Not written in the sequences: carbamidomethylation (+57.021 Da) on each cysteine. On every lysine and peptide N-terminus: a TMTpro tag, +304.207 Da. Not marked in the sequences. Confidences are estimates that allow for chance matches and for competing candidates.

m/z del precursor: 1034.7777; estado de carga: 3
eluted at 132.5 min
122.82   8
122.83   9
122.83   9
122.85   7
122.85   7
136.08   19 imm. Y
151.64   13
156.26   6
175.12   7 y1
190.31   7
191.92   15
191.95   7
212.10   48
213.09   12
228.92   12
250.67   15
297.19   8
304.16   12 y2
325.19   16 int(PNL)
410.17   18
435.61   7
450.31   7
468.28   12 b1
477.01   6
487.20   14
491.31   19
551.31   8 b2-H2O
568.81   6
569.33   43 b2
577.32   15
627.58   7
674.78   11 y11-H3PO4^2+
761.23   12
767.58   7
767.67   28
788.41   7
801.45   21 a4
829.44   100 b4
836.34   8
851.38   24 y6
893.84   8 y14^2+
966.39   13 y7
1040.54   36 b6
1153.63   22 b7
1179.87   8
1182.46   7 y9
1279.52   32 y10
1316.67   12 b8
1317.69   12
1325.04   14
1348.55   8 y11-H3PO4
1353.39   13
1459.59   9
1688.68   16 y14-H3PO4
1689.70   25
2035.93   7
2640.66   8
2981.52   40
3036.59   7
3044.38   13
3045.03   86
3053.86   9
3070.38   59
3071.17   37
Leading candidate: YTPYPNLYPDQS[+79.9663]PSEDWTMEER [high]
Modifications: phosphorylation on S12; Chemical formula: C129[13C]7H194N29[15N]2O48PS; Mass error: -6.9 ppm; Order taken from the database: P3-Y4, P5-N6, P9-S12, S14-E15, W17-E20

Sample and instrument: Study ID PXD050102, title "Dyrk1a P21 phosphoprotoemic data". Taxonomy: Mus musculus. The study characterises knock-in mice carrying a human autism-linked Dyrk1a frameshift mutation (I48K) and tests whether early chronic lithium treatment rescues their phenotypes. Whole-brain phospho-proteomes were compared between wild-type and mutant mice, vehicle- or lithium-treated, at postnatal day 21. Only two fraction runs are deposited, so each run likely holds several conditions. Sample details: material: whole brain; time: postnatal day 21; extract: phosphopeptide immunoaffinity enrichment. Proteolysis: trypsin. Mass spectrometer Orbitrap Fusion, fragmentation HCD.